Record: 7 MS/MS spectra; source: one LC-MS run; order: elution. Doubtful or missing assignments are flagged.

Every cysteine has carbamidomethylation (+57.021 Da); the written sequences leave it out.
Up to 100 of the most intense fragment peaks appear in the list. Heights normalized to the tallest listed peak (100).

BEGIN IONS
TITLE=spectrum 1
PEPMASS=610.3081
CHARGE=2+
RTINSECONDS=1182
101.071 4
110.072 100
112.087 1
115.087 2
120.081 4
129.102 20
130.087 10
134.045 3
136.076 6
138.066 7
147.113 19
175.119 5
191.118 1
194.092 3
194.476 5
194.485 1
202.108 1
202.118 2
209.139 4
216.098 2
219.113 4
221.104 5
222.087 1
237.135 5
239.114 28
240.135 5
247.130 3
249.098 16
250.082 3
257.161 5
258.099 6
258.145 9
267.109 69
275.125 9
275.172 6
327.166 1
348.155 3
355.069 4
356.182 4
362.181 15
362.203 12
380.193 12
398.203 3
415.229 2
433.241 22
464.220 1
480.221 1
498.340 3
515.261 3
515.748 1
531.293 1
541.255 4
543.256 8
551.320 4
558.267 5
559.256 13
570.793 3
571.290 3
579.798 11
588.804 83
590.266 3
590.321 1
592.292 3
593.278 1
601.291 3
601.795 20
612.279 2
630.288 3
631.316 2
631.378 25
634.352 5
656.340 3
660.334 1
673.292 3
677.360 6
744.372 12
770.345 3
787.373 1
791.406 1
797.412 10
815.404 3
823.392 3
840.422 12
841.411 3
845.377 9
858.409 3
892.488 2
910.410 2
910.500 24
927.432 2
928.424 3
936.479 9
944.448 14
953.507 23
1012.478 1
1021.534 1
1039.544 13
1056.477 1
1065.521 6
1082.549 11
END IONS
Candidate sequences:
#1 HELYSR(cit)ASQK, 0.99
Fragment matches: Imm-H at 110.072; b2 at 267.109; a2 at 239.114; y8 at 953.507; y4 at 433.241; y1-H2O at 129.102; precursor-NH3^2 at 601.795; y1 at 147.113; b2-H2O at 249.098; b3-H2O at 362.181; y3 at 362.203; b3 at 380.193; y7 at 840.422; y9 at 1082.549; y1-NH3 at 130.087; y8-NH3 at 936.479; y2-NH3 at 258.145; b4 at 543.256; Imm-Y at 136.076; y6 at 677.360; y2 at 275.172; y9-NH3 at 1065.521; y2-H2O at 257.161; Imm-Q at 101.071; y7-NH3 at 823.392; b6-NH3 at 770.345; b5 at 630.288; b8-NH3 at 928.424; b7 at 858.409; a4 at 515.261; b5-H2O at 612.279; b8-H2O at 927.432; int SQ at 216.098; y4-H2O at 415.229; y6-NH3 at 660.334; y5 at 590.321; b6 at 787.373; b9-NH3 at 1056.477; b8-H2O^2 at 464.220

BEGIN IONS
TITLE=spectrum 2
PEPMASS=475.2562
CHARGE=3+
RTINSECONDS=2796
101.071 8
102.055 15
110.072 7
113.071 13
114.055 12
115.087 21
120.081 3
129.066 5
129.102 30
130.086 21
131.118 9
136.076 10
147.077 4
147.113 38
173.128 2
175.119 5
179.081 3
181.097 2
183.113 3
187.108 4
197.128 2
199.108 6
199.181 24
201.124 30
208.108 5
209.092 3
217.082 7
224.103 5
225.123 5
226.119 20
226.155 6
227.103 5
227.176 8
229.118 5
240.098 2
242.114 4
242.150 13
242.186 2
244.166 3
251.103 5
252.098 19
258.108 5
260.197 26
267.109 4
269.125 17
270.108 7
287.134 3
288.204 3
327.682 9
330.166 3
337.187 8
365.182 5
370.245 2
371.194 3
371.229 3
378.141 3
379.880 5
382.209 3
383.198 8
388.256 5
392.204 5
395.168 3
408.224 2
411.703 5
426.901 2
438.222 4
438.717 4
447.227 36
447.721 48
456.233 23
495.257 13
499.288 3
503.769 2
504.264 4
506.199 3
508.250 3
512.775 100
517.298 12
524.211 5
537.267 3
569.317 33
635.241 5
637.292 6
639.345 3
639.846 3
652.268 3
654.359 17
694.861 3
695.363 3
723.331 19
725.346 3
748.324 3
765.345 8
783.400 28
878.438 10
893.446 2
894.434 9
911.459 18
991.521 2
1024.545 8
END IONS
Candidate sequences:
#1 ER(cit)ILQEHEQIK, 0.99
Fragment matches: y8^2 at 512.775; y7-NH3^2 at 447.721; y1 at 147.113; y7-H2O^2 at 447.227; y9^2 at 569.317; y1-H2O at 129.102; y6 at 783.400; y2 at 260.197; int IL-CO at 199.181; y7^2 at 456.233; y1-NH3 at 130.086; y7 at 911.459; b2-H2O at 269.125; y5 at 654.359; a1 at 102.055; int LQ at 242.150; y4 at 517.298; y5^2 at 327.682; y7-NH3 at 894.434; int IL at 227.176; Imm-Q at 101.071; y8 at 1024.545; b2-NH3 at 270.108; Imm-H at 110.072; y9^3 at 379.880; y3 at 388.256; y6^2 at 392.204; int QEHE at 524.211; int QE at 258.108; y8-NH3^2 at 504.264; int EH at 267.109; int QEH at 395.168; int LQE at 371.194; b2 at 287.134; int LQEH at 508.250; y3-NH3 at 371.229; y10-NH3^2 13C at 639.846; y4-H2O at 499.288; y10-NH3^2 at 639.345; b3-H2O at 382.209; int QE-H2O at 240.098; y2-H2O at 242.186; y7-H2O at 893.446; y8-H2O^2 at 503.769; y3-H2O at 370.245

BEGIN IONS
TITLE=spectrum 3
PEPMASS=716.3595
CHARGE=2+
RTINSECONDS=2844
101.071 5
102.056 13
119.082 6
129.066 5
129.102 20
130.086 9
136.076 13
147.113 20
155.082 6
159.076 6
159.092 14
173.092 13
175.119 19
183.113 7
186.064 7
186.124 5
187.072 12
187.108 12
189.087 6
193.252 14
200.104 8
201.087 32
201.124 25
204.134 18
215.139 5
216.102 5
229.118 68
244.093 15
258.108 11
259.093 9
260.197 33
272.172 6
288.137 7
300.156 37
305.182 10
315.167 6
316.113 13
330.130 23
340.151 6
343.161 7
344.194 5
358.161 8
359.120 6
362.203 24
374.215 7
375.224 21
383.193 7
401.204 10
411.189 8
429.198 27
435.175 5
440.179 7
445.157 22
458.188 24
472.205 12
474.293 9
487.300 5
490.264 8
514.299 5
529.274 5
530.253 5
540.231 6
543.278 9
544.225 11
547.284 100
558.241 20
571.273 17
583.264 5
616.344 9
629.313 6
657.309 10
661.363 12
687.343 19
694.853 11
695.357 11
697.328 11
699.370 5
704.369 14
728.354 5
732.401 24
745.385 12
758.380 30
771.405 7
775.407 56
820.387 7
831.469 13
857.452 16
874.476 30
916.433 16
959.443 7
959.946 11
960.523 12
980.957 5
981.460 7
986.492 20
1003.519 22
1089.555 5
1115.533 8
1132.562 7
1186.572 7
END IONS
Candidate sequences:
#1 LDAEEVAR(cit)GQGTGK, 0.95
#2 LDAEEVARGQ(deam)GTGK, 0.05
Too few site-determining ions to place the modification firmly.
Fragment matches for the first candidate: y6 at 547.284; b2 at 229.118; y8 at 775.407; b3 at 300.156; int AE at 201.087; y8-NH3 at 758.380; y9 at 874.476; b4 at 429.198; a2 at 201.124; y4 at 362.203; int AEE at 330.130; y10 at 1003.519; int DAEE at 445.157; y1 at 147.113; b5 at 558.241; y1-H2O at 129.102; y10-NH3 at 986.492; y7-NH3 at 687.343; y2 at 204.134; y9-NH3 at 857.452; y7 at 704.369; int DAE at 316.113; int AE-CO at 173.092; Imm-E at 102.056; int DA at 187.072; y2-NH3 at 187.108; b6 at 657.309; y3 at 305.182; a4 at 401.204; int EE at 259.093; y1-NH3 at 130.086; int EEV at 358.161; y5 at 490.264; y11-NH3 at 1115.533; b4-H2O at 411.189; y11 at 1132.562; y12-NH3 at 1186.572; int EEV-H2O at 340.151; int GT at 159.076; b5-H2O at 540.231; a6 at 629.313; Imm-Q at 101.071; y2-H2O at 186.124; y6-H2O at 529.274; y6-NH3 at 530.253; b7 at 728.354; y4-H2O at 344.194

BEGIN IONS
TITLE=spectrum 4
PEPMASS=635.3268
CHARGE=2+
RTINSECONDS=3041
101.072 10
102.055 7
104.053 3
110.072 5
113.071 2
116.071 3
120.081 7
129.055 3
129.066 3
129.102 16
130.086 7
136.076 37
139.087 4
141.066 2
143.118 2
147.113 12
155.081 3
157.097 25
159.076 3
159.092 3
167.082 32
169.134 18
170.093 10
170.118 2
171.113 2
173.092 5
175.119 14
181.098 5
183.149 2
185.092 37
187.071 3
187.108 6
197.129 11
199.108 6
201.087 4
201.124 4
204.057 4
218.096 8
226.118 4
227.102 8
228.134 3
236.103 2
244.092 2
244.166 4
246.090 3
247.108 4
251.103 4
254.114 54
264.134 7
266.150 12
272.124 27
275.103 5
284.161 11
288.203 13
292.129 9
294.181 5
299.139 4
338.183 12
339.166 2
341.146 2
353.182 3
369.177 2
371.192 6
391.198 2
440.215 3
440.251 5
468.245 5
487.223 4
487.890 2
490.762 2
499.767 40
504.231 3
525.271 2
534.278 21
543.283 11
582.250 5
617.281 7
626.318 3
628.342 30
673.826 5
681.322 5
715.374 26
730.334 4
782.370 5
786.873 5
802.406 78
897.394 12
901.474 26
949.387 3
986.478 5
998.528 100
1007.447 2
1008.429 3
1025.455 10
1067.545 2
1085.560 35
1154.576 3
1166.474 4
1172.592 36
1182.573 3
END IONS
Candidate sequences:
#1 PSSPVSSPNQ(deam)LR, 0.60
#2 PSSPVSSPN(deam)QLR, 0.35
Too few site-determining ions to place the modification firmly.
Fragment matches for the first candidate: y9 at 998.528; y7 at 802.406; b3-H2O at 254.114; y9^2 at 499.767; b2 at 185.092; y11 at 1172.592; y10 at 1085.560; b2-H2O at 167.082; y5 at 628.342; b3 at 272.124; y8 at 901.474; y6 at 715.374; a2 at 157.097; y10-H2O^2 at 534.278; int PV-CO at 169.134; y1 at 175.119; y2 at 288.203; int SPV-H2O at 266.150; y10^2 at 543.283; int SPV at 284.161; int PV at 197.129; int VS at 187.108; int SSPV at 371.192; b5 at 468.245; a5 at 440.251; precursor-H2O^2 at 626.318; y11-H2O at 1154.576; int PNQ(deam) at 341.146; int NQ(deam) at 244.092; y10-H2O at 1067.545; b4 at 369.177; y9-H2O^2 at 490.762

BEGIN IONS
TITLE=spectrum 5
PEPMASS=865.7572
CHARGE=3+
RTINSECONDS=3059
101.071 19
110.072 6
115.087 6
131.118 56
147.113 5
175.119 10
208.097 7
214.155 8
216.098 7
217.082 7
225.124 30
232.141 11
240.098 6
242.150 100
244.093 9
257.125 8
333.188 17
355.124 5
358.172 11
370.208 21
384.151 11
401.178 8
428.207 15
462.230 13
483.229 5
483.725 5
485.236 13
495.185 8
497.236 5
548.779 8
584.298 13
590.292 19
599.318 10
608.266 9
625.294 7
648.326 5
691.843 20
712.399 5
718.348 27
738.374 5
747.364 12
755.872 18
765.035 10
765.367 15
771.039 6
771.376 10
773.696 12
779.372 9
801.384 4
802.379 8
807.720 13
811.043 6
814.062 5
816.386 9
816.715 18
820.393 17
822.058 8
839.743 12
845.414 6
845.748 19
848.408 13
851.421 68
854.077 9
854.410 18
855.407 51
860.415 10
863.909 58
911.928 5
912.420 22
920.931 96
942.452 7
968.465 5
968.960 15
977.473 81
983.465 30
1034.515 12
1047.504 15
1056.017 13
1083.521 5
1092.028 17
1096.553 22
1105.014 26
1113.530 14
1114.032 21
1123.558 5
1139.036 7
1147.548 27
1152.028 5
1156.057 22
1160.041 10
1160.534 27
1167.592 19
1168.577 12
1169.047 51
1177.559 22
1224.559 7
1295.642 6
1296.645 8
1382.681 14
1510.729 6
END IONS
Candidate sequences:
#1 LQQDR(cit)LNSEQSQALQHQQETGR, 0.99
Fragment matches: b2 at 242.150; y16^2 at 920.931; y17^2 at 977.473; y15^2 at 863.909; y20-NH3^2 at 1169.047; y7 at 855.407; y8 at 983.465; b2-NH3 at 225.124; y6 at 718.348; y19-NH3^2 at 1105.014; y20^2 at 1177.559; y9 at 1096.553; y16-NH3^2 at 912.420; b3 at 370.208; y19^2 13C at 1114.032; y12^2 at 691.843; y5 at 590.292; y10 at 1167.592; Imm-Q at 101.071; y13^2 at 755.872; y3 at 333.188; y14^2 at 820.393; y18-NH3^2 at 1047.504; y17-NH3^2 at 968.960; y7^2 at 428.207; y12 at 1382.681; y19^2 at 1113.530; y10^2 at 584.298; y4 at 462.230; b4 at 485.236; y18^2 at 1056.017; y13-NH3^2 at 747.364; y2 at 232.141; y1 at 175.119; int QD at 244.093; int QDR(cit) at 401.178; a2 at 214.155; y9^2 at 548.779; int QQ at 257.125; y11 13C at 1296.645; b5-NH3 at 625.294; int QS at 216.098; int SE at 217.082; y11 at 1295.642; y13 at 1510.729; Imm-H at 110.072; y11^2 at 648.326; y17-H2O^2 at 968.465; b6-NH3 at 738.374; y8-H2O^2 at 483.229; y16-H2O^2 at 911.928; y8-NH3^2 at 483.725

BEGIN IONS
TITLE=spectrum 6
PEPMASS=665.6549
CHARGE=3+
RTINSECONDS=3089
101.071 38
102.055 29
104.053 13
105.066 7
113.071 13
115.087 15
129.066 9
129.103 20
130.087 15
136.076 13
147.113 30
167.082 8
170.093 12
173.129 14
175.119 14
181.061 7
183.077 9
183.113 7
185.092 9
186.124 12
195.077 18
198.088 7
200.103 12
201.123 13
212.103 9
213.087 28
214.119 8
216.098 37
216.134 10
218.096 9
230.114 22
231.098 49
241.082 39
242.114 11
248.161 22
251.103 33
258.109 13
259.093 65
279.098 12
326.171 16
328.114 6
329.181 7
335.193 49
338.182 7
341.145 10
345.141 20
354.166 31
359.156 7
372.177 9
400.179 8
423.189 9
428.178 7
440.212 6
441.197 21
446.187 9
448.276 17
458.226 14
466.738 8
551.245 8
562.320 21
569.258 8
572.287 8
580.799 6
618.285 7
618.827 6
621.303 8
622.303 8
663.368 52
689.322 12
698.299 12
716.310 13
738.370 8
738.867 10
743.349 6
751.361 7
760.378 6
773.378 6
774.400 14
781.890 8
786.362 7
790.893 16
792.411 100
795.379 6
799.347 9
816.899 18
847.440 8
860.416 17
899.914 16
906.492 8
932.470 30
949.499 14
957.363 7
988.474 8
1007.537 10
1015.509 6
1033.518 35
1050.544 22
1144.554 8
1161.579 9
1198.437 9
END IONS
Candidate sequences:
#1 EELSQETQTR(cit)ETNLSTK, 0.99
Fragment matches: y7 at 792.411; b2 at 259.093; y6 at 663.368; a2 at 231.098; y3 at 335.193; b2-H2O at 241.082; Imm-Q at 101.071; int SQ at 216.098; y9-NH3 at 1033.518; b3-H2O at 354.166; y1 at 147.113; y8-NH3 at 932.470; a1 at 102.055; y2 at 248.161; int TQ at 230.114; y9 at 1050.544; y5 at 562.320; b4-H2O at 441.197; y1-H2O at 129.103; int SQE at 345.141; y4 at 448.276; y15-NH3^2 at 860.416; y1-NH3 at 130.087; int LS-CO at 173.129; y8 at 949.499; y7-H2O at 774.400; int ELSQ at 458.226; int QE at 258.109; int LS at 201.123; b6 at 716.310; b6-H2O at 698.299; int QET-H2O at 341.145; b3 at 372.177; int TQ-H2O at 212.103; b7-H2O at 799.347; int SQET at 446.187; y10-NH3 at 1161.579; b5-H2O at 569.258; y8-NH3^2 at 466.738; int QET at 359.156; int LS-H2O at 183.113; int SQ-H2O at 198.088; int LSQ at 329.181; y10-H2O^2 at 580.799

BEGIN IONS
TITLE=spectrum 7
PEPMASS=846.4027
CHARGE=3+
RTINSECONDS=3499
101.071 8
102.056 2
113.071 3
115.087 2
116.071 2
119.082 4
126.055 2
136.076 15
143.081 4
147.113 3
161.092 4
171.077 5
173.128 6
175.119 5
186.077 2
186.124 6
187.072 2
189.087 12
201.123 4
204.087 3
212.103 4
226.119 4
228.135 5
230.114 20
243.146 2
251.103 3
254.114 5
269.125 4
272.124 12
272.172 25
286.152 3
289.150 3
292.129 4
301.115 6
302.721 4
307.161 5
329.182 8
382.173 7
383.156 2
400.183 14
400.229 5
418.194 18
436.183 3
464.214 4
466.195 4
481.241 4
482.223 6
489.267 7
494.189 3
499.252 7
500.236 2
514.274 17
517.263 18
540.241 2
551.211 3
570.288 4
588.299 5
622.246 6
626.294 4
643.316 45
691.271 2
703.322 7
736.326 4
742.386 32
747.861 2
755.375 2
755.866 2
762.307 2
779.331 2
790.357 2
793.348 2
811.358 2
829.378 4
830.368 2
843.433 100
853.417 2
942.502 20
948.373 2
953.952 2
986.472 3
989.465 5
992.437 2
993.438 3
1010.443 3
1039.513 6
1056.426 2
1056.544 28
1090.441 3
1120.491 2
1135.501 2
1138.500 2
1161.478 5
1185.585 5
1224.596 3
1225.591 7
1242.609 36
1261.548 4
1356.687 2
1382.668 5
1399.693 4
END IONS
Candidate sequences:
#1 STTQVADSGYQR(cit)GENVTVENQPR, 0.99
Fragment matches: y7 at 843.433; y5 at 643.316; y11 at 1242.609; y6 at 742.386; y9 at 1056.544; y2 at 272.172; y8 at 942.502; int TQ at 230.114; b4 at 418.194; b5 at 517.263; y4 at 514.274; Imm-Y at 136.076; b4-H2O at 400.183; b3-H2O at 272.124; b2 at 189.087; Imm-Q at 101.071; int TQV at 329.182; y22^2 at 1225.591; a5 at 489.267; b5-H2O at 499.252; b7 at 703.322; int VT-CO at 173.128; y9-NH3 at 1039.513; int GEN at 301.115; y10 at 1185.585; int QV at 228.135; y3 at 400.229; b6 at 588.299; y12-NH3 at 1382.668; b2-H2O at 171.077; y1 at 175.119; y12 at 1399.693; a2 at 161.092; int TQ-H2O at 212.103; int QP at 226.119; int VT at 201.123; y5-NH3 at 626.294; int YQ at 292.129; b6-H2O at 570.288; int SGYQ at 436.183; b10 at 1010.443; y11-H2O at 1224.596; int QR(cit) at 286.152; b8 at 790.357; int AD at 187.072; y13-NH3^2 at 755.866; b11 at 1138.500; b10-H2O at 992.437; b5-NH3 at 500.236; y13-H2O^2 at 755.375; b11-H2O at 1120.491; Imm-E at 102.056

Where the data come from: In terms of species, the sample is from Homo sapiens. Sample details: material: saliva; clinical group: healthy; fraction: 7. The protease used was trypsin. Peptide fragmentation: HCD.